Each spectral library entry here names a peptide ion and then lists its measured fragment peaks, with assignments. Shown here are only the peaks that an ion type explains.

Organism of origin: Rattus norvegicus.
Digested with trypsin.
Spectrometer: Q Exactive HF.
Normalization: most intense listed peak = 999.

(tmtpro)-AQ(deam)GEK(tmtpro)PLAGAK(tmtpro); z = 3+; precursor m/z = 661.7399
305.214 102 intact tag
348.257 36 a1
376.252 113 b1
451.320 111 y1
505.294 50 b2
522.357 36 y2
579.379 159 y3
650.416 129 y4
691.357 70 b4
763.500 32 y5
860.553 326 y6
1095.666 71 a5
1123.663 180 b5
1292.855 53 y7
1305.803 52 a7
1333.798 115 b7
1404.837 123 b8
1461.858 38 b9
1478.919 73 y9
1532.893 55 b10
1607.962 117 y10
1983.209 999 precursor
Est. probability: 0.99

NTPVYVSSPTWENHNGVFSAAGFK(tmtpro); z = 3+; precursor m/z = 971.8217
110.071 171 H immonium
120.081 89 F immonium
136.076 213 Y immonium
143.082 200 internal-AA
169.134 999 internal-PV-28
188.103 378 a2
197.129 951 internal-PV
216.098 253 b2
235.144 180 internal-VY-28
263.139 135 internal-VY
295.140 135 b3-18
305.215 158 intact tag
360.192 964 internal-PVY
394.209 90 b4-18
395.193 100 b4-17
412.219 143 b4
451.320 697 y1
459.261 200 internal-PVYV
514.232 109 internal-PTWE
546.291 135 internal-PVYVS
557.272 98 b5-18
575.283 90 b5
598.389 275 y2
655.410 976 y3
656.340 131 b6-18
726.448 693 y4
797.484 404 y5
884.517 660 y6
1031.586 832 y7
1130.655 135 y8
1187.677 452 y9
1301.723 393 y10
1438.776 380 y11
1552.821 331 y12
1867.939 212 y14
2049.022 399 y16-17
2136.052 182 y17-17
2153.076 375 y17
2223.090 386 y18-17
2240.108 702 y18
2322.153 168 y19-17
2339.174 410 y19
2485.220 181 y20-17
2502.242 495 y20
Est. probability: 0.99

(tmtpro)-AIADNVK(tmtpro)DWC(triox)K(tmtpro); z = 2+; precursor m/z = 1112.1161
305.215 175 intact tag
348.257 58 a1
376.252 255 b1
451.320 999 y1
461.342 28 a2
489.336 164 b2
520.341 38 internal-K(tmtpro)D-28
548.338 26 internal-K(tmtpro)D
560.373 83 b3
584.304 32 y2-18
602.314 225 y2
660.912 29 b7^2+
675.400 189 b4
761.449 50 a5
788.393 61 y3
789.443 167 b5
860.519 47 a6
888.511 149 b6
903.421 58 y4
1320.816 150 b7
1335.727 117 y5
1435.842 512 b8
1548.835 48 y7
1593.927 144 a9
1621.921 355 b9
1734.903 34 y9
Est. probability: 0.90

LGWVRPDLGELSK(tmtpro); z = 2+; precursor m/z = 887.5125
159.092 23 W immonium
305.215 12 intact tag
357.192 20 b3
451.320 24 y1
538.352 19 y2
612.361 42 b5
651.436 16 y3
824.441 144 b7
837.499 17 y5
878.507 20 precursor-18^2+
937.526 11 b8
950.584 47 y6
1123.589 36 b10
1162.664 57 y8
1301.740 14 y9-17
1323.705 14 b12
1774.017 999 precursor
Est. probability: 0.99

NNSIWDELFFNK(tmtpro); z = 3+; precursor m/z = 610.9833
120.081 999 F immonium
159.092 52 W immonium
212.067 35 b2-17
229.093 78 b2
245.077 29 internal-DE
262.119 25 internal-FN
267.150 60 internal-FF-28
295.144 11 internal-FF
298.115 109 b3-18
299.099 15 b3-17
302.114 38 internal-WD
305.215 67 intact tag
316.125 42 b3
358.161 24 internal-DEL
411.199 56 b4-18
429.209 17 b4
431.156 53 internal-WDE
451.320 210 y1
544.240 19 internal-IWDE
548.336 72 y2-17
565.363 349 y2
598.262 11 b5-17
615.290 16 b5
695.404 38 y3-17
712.432 225 y3
730.315 16 b6
841.345 15 b7-18
842.332 36 b7-17
842.472 14 y4-17
859.358 41 b7
859.500 66 y4
955.418 24 b8-17
972.448 13 b8
Est. probability: 0.99